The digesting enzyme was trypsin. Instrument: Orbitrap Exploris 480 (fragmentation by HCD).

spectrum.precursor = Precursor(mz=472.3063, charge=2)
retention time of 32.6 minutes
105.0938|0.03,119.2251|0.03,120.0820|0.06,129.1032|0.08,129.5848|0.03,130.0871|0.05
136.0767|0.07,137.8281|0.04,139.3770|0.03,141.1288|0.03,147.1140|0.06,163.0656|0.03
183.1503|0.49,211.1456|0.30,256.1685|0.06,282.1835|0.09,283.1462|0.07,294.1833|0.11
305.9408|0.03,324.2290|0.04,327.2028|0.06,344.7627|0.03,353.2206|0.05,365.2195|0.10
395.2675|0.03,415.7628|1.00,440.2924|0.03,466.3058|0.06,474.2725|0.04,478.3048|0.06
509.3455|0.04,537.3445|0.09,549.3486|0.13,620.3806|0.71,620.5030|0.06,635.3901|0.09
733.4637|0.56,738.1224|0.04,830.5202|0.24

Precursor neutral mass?
First m/z − 1.00728, then × 2: 942.598 Da.

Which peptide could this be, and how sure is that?
LPLAALAFK
Confidence: 99%
Other contenders: nothing close

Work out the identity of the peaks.
415.7628 [y_8++], 620.3806 [y_6+], 733.4637 [y_7+], 183.1503 [a_2+], 211.1456 [b_2+], 830.5202 [y_8+], 549.3486 [y_5+], 294.1833 [y_2+], 365.2195 [y_3+], 537.3445 [PLAALA internal], 282.1835 [PLA internal], 129.1032 [y_1-H2O+], 327.2028 [AALA internal], 147.1140 [y_1+], 478.3048 [y_4+], 256.1685 [LAA internal], 120.0820 [imm F], 466.3058 [b_5+], 353.2206 [PLAA internal], 130.0871 [y_1-NH3+], 324.2290 [b_3+], 395.2675 [b_4+]

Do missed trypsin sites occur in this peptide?
No missed cleavages.

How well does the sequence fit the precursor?
The m/z should be 472.3024 in theory, so the error is +8.3 ppm.